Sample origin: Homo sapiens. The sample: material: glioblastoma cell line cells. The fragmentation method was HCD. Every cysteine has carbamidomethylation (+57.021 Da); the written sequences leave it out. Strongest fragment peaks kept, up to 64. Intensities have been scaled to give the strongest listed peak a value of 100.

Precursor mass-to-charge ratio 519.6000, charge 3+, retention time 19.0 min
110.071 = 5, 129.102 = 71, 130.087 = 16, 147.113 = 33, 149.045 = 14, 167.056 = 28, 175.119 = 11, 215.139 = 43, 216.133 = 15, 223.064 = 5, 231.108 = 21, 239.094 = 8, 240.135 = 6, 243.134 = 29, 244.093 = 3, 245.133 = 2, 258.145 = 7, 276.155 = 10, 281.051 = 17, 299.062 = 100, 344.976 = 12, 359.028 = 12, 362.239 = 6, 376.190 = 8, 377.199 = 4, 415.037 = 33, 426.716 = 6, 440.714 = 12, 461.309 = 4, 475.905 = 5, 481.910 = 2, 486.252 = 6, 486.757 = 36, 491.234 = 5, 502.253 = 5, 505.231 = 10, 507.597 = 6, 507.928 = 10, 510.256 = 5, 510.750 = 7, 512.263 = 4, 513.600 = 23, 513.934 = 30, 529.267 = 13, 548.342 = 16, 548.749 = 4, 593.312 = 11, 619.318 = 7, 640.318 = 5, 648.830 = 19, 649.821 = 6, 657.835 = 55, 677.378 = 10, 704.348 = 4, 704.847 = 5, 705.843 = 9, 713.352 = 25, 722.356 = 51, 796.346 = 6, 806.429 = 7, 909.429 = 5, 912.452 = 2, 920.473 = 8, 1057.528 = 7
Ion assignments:
- 147.11: y1
- 362.24: y3
- 461.31: y4
- 548.34: y5
- 677.38: y6
- 806.43: y7
- 920.47: y8
- 1057.53: y9
- 529.27: y9++
- 593.31: y10++
- 657.84: y11++
- 722.36: y12++
- 481.91: y12+++
- 243.13: b2
- 376.19: b6++
- 440.71: b7++
- 505.23: b8++
- 548.75: b9++
- 705.84: b12++
- 129.10: y1-H2O
- 130.09: y1-NH3
- 648.83: y11-H2O++
- 713.35: y12-H2O++
- 619.32: b5-H2O
- 215.14: a2
- 513.60: precursor-H2O+++
- 216.13: int SK
- 240.14: int EK-H2O
- 244.09: int NE
- 258.15: int EK
- 110.07: imm. H
- 513.93: precursor-H2O+++ iso1
ID: LEEKHNEESVSKK
Posterior probability: 90%
Modified residues: none; Chemical formula: C65H109N19O25; Precursor error: -3.9 ppm; Bond coverage: 11 of 12; Species: Homo sapiens; Observed mass: 1555.778 Da